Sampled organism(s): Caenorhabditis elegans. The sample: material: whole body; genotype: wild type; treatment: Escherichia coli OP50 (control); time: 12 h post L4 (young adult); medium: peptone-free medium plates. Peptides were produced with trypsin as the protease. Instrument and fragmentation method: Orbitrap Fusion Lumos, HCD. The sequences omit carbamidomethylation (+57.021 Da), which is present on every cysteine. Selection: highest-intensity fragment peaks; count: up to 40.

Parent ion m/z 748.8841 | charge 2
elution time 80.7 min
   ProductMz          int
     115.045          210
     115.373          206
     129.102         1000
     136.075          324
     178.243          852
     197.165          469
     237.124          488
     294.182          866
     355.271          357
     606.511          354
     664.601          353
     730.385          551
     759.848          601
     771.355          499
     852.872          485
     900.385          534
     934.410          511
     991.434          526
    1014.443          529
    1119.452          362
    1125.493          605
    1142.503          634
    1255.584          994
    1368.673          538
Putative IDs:
1. KIIQNEGMSAMFK, secure
Modifications: none
Elemental formula: C65H109N17O19S2
Explained intensity: 42%
Bonds covered: 6 of 12
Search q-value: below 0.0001
Taxon: Caenorhabditis elegans
Measured neutral mass: 1495.754 Da
Order taken from the database: N5-E6, G7-M11, F12-K13
Matched peaks: 129.102: y1-H2O | 294.182: y2 | 355.271: b3 | 771.355: y7 | 1014.443: y9 | 1142.503: y10 | 1255.584: y11 | 1368.673: y12